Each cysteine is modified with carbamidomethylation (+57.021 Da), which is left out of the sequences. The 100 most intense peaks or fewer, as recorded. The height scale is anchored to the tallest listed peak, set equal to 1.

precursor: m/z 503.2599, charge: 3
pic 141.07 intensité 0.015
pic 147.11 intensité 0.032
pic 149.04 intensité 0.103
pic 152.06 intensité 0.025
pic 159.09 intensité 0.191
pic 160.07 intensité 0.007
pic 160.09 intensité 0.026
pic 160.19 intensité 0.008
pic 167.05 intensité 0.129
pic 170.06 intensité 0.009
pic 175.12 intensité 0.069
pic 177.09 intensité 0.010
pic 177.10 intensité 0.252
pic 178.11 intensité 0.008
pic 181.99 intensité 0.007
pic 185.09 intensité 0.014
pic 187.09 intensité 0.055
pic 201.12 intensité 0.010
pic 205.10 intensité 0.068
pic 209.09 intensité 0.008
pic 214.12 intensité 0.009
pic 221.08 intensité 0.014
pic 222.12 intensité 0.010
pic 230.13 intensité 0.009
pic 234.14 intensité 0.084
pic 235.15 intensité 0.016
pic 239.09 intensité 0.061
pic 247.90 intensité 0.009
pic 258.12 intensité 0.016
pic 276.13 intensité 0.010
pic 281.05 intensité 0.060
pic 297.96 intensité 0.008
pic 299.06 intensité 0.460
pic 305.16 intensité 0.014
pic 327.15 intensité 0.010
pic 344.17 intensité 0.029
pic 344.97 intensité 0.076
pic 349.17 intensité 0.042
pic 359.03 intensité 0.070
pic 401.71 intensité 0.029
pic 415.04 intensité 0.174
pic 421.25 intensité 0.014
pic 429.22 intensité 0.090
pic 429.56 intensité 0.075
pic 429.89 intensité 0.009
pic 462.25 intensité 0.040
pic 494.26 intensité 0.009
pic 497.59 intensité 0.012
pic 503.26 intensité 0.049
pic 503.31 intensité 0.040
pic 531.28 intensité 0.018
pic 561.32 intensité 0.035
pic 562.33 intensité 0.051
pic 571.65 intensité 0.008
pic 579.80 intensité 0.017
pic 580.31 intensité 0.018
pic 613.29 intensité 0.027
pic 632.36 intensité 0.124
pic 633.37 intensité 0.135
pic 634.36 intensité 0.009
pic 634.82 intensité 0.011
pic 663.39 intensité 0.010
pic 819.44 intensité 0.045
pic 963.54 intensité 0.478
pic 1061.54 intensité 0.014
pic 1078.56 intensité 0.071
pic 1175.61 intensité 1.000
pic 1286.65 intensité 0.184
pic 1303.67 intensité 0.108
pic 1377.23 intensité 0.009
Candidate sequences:
- GFQPDSGRIEVFR - almost certain
Chemical formula: C67H102N20O20; Theoretical neutral mass: 1506.7579 Da; Precursor error: -0.0 ppm; Share of listed intensity explained: 49%; Cleavages seen: 6 of 12; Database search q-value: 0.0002; Organism: Caenorhabditis elegans; Precursor neutral mass: 1506.758 Da
Annotation: 1175.61 (y10+) | 963.54 (y8+) | 177.10 (a2+) | 1286.65 (y11-NH3+) | 1303.67 (y11+) | 1078.56 (y9+) | 175.12 (y1+) | 205.10 (b2+) | 187.09 (b2-H2O+) | 503.26 (prec+++) | 531.28 (y9-NH3++) | 579.80 (y10-NH3++) | 421.25 (y3+) | 305.16 (a3+) | 1061.54 (y9-NH3+) | 497.59 (prec-NH3+++) | 276.13 (internal FQ) | 178.11 (a2+ iso1)

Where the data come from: Sample species: Caenorhabditis elegans. The peptides come from proteins digested with trypsin. Run on Q Exactive. Note that fragments of known charge are reported as if singly charged.